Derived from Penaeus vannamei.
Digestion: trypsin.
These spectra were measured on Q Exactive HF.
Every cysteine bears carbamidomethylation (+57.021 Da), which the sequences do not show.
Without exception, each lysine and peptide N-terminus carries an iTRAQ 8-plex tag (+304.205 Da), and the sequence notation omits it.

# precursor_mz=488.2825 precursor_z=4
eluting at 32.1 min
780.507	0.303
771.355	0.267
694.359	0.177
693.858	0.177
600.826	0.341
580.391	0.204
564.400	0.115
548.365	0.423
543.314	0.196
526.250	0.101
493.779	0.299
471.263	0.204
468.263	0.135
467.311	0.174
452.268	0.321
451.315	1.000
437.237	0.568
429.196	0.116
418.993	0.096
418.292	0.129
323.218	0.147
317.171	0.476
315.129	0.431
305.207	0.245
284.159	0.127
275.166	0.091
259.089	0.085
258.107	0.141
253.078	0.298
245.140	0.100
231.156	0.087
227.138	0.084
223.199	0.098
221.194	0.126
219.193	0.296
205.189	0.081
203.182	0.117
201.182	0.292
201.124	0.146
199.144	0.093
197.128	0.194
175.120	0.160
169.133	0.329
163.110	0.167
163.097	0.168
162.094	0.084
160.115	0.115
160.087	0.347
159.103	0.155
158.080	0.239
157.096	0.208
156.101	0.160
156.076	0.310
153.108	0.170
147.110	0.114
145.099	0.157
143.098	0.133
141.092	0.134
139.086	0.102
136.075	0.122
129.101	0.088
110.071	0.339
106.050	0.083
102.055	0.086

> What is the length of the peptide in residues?
Its length is 12 residues.

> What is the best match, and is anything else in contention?
1) ARPEDIVN[+0.9840]ADLK 98%

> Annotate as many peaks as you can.
451.315: y1
564.400: y2
437.237: b5(2+)
493.779: b6(2+)
543.314: b7(2+)
600.826: b8(2+)
693.858: b10(2+)
102.055: imm(E)
694.359: b10(2+)+i

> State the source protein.
Beta-parvin (C7M84_000627, A0A423TVY6), residues 445 to 456 (other genes whose proteins hold it: 1).

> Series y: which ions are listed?
y1 and y2.

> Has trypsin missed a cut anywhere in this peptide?
None.

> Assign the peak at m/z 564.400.
Ion: y2. m/z: 564.400. Corresponds to the last 2 residues (LK), charge 1+.